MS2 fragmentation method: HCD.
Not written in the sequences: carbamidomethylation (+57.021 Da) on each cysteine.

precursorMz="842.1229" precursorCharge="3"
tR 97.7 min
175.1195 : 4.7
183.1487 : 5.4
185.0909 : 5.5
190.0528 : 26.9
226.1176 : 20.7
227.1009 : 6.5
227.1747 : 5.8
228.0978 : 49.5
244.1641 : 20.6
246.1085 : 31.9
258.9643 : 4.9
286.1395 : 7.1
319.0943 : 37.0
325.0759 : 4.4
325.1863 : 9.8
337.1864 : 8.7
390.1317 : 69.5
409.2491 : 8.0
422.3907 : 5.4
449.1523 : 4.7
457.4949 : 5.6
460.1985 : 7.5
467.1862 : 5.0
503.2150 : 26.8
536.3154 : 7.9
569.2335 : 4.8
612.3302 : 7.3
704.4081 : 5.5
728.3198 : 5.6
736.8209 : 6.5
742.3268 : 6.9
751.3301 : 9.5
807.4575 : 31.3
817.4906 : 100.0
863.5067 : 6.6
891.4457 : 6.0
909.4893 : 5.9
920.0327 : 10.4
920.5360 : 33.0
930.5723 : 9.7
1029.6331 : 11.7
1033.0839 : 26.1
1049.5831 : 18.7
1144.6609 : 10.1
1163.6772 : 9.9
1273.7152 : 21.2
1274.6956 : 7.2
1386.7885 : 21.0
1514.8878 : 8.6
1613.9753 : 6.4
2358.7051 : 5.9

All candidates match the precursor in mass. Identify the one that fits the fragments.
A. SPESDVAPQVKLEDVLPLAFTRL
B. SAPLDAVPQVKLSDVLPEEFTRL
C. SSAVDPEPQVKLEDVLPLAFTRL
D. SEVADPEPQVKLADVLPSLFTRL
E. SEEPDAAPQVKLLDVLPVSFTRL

SSAVDPEPQVKLEDVLPLAFTRL, choice C. Count the b and y ions that match: 12 for A, 2 for B, 14 for C, 2 for D and 1 for E.

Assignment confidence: near certain
Peak assignments: int. PQ (226.1176), int. PE (227.1009), b3-H2O (228.0978), b3 (246.1085), int. AVD (286.1395), int. PQV (325.1863), y7²⁺ (409.2491), b5 (460.1985), y4 (536.3154), y7 (817.4906), y16²⁺ (920.0327), y8 (930.5723), y9 (1029.6331), y18²⁺ (1033.0839), y10 (1144.6609), y11 (1273.7152), y12 (1386.7885), y13 (1514.8878), y14 (1613.9753)